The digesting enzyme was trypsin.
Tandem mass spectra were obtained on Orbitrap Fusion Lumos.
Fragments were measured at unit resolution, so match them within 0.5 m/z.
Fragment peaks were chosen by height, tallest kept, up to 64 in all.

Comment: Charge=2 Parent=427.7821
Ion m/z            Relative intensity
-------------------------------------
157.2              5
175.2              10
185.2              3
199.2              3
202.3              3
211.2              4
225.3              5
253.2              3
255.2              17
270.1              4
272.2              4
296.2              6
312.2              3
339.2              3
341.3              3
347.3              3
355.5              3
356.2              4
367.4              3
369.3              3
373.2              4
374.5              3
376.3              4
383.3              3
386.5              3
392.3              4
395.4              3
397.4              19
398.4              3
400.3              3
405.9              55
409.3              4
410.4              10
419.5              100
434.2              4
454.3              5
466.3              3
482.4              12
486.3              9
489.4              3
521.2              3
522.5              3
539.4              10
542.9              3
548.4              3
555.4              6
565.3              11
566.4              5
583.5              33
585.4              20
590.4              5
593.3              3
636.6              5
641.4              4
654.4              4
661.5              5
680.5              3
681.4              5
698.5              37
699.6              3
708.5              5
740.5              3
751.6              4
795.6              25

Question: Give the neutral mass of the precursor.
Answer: In daltons, 853.550, from (m/z − 1.00728) × 2.

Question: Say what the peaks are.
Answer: y_1+ = 175.2, y_2+ = 272.2, y_3+ = 373.2, y_4+ = 486.3, y_5+ = 585.4, y_6+ = 698.5, b_3+ = 369.3, b_4+ = 482.4, b_5+ = 583.5, y_1-H2O+ = 157.2, y_2-NH3+ = 255.2, y_3-NH3+ = 356.2, y_6-NH3+ = 681.4, b_2-NH3+ = 253.2, b_5-H2O+ = 565.3, a_3+ = 341.3, y_6+ M+1 = 699.6

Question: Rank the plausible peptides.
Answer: RLVITPR
Certainty: very strong, 99%

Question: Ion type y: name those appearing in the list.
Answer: y1, y2, y3, y4, y5 and y6.